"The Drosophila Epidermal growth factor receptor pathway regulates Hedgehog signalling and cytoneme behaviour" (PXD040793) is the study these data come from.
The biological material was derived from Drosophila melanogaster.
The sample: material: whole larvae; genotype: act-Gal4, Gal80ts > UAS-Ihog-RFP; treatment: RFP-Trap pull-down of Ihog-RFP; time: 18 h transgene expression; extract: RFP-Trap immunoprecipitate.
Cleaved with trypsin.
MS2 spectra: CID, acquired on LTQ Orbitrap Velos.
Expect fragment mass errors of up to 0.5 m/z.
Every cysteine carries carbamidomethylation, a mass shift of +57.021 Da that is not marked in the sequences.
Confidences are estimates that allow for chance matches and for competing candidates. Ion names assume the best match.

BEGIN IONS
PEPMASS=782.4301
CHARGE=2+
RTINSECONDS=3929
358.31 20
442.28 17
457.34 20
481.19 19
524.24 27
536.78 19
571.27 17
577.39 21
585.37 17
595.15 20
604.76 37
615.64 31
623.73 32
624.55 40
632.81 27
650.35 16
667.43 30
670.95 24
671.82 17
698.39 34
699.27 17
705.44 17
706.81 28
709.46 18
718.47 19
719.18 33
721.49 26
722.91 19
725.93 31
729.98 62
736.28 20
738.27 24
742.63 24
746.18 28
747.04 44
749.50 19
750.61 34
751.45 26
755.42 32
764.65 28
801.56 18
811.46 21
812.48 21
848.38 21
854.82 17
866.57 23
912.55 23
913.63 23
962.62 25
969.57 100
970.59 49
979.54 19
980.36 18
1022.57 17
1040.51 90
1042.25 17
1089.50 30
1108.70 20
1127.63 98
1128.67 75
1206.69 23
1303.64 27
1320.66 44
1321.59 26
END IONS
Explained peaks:
- y(3)+, 358.31
- y(4)+, 457.34
- b(5)+, 524.24
- y(5)+, 585.37
- b(6)+, 595.15
- y(12)++, 632.81
- y(6)+, 698.39
- y(6)+ isotope, 699.27
- y(14)++, 725.93
- y(7)+, 811.46
- b(9)-H2O+, 848.38
- y(8)+, 912.55
- y(9)+, 969.57
- y(9)+ isotope, 970.59
- b(10)+, 979.54
- y(10)-H2O+, 1022.57
- y(10)+, 1040.51
- b(11)-H2O+, 1089.50
- y(11)+, 1127.63
- y(11)+ isotope, 1128.67
- b(12)+, 1206.69
- b(13)-NH3+, 1303.64
- b(13)+, 1320.66
- b(13)+ isotope, 1321.59
Putative peptide: LGEHSAGTLLQVNPK
Est. probability: 0.99
Mods: none | Theoretical neutral mass: 1562.8417 Da | Precursor mass error: +2.6 ppm | Intensity explained: 47% | Bonds covered: 12 of 14 | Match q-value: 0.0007 | Neutral mass: 1562.846 Da | Order not shown by the fragments: G2-E3, P14-K15